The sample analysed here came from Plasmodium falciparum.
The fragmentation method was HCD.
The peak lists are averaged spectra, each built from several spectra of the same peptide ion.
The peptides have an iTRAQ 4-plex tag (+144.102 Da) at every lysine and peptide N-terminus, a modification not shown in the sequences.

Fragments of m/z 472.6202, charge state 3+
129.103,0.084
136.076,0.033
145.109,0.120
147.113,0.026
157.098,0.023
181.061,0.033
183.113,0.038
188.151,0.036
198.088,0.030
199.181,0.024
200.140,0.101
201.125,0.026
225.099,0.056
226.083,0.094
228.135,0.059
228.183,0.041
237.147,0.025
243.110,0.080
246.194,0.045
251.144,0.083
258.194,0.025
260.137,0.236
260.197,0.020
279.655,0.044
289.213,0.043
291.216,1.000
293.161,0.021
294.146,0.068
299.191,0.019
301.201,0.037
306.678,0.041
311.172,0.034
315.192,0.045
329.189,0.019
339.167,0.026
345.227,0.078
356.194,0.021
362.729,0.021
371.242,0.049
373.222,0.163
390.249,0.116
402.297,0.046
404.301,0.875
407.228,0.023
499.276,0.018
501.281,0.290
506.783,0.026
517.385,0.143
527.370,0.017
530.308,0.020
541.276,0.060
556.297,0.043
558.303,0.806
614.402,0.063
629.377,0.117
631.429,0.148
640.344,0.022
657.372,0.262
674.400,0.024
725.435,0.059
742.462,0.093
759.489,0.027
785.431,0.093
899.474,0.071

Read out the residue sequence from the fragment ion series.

The precursor ion at m/z 472.6202 carries charge 3+, so its neutral mass is 1414.839 Da.

y ladder, read from the C-terminal end, beginning with water plus a proton (19.018):
y1 291.216: +272.198 = K(+144.10)
y2 404.301: +113.085 = L/I
y3 517.385: +113.084 = L/I
y4 631.429: +114.044 = N
y5 759.489: +128.060 = Q
From the last y ion up to MH+: 656.36 = an unresolved gap

We read the b series from the N-terminus, starting from a proton (1.007):
b1 260.137: +259.130 = D with the terminal +144.10
b2 373.222: +113.085 = L/I
b3 501.281: +128.059 = Q
b4 558.303: +57.022 = G
b5 657.372: +99.069 = V
b6 785.431: +128.059 = Q
b7 899.474: +114.043 = N
End of the b ladder to MH+ - H2O: 498.36 = an unresolved gap

Sequence matched: DLQGVQNLLK (theoretical mass 1414.839 Da). Note that the steps do not separate L from I.

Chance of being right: 99%
Peak assignments:
129.103  int. GV-CO
145.109  tag ion
157.098  int. GV
200.140  int. VQ-CO
228.135  int. VQ
243.110  int. QN
260.137  b1
291.216  y1
345.227  a2
356.194  int. QNL
373.222  b2
404.301  y2
501.281  b3
517.385  y3
530.308  a4
541.276  b4-NH3
558.303  b4
614.402  y4-NH3
629.377  a5
631.429  y4
640.344  b5-NH3
657.372  b5
742.462  y5-NH3
759.489  y5
785.431  b6
899.474  b7